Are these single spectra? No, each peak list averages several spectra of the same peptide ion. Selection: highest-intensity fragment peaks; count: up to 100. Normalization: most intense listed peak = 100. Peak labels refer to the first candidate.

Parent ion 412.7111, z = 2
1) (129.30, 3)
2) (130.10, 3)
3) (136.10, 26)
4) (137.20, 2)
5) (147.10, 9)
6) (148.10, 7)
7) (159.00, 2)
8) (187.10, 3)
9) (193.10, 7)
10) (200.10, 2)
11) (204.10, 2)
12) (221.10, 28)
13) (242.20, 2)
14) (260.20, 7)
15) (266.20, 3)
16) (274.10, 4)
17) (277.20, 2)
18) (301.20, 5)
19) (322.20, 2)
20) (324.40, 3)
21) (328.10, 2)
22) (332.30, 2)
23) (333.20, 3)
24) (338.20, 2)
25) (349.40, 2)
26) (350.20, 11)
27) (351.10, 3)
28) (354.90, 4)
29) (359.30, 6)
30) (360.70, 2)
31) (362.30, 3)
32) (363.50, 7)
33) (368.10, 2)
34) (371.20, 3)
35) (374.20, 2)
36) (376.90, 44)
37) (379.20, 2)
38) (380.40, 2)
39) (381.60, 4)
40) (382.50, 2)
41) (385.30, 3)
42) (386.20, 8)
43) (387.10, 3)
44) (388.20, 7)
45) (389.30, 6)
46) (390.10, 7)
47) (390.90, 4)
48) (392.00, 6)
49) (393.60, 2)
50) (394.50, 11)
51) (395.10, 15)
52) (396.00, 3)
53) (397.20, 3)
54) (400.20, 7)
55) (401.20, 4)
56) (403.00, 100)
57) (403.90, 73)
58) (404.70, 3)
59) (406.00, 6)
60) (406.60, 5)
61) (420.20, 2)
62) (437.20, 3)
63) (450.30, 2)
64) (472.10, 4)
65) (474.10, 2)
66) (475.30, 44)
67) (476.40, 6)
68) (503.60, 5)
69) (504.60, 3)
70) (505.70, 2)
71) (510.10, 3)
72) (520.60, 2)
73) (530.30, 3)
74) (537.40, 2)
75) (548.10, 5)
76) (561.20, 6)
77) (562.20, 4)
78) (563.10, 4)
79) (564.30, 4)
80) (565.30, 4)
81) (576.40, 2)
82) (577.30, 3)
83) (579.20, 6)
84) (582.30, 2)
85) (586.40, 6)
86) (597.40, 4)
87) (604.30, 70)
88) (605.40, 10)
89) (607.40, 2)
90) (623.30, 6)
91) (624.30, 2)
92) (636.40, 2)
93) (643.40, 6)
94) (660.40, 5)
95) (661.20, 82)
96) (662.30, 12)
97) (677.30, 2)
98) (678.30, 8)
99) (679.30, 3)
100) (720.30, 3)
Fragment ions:
  147.10 y1 +K
  260.20 y2 +I
  388.20 y3 +Q
  475.30 y4 +S
  604.30 y5 +E
  661.20 y6 +G
  221.10 b2 +YG
  350.20 b3 +E
  437.20 b4 +S
  565.30 b5 +Q
  678.30 b6 +I
  130.10 y1-NH3
  242.20 y2-H2O
  371.20 y3-NH3
  193.10 a2
  351.10 b3+i
  476.40 y4+i
  605.40 y5+i
  662.30 y6+i
  679.30 b6+i
Peptide: YGESQIK
Match confidence: 0.99
Close rivals: -
Modified residues: none; Intensity explained: 38%; Bonds covered: 6 of 6; From protein: Glutathione reductase (pgr1, P78965); Protein's organism: Schizosaccharomyces pombe

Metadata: Species: Schizosaccharomyces pombe. The fragments were produced by CID. Fragment m/z values are accurate only to about 0.5.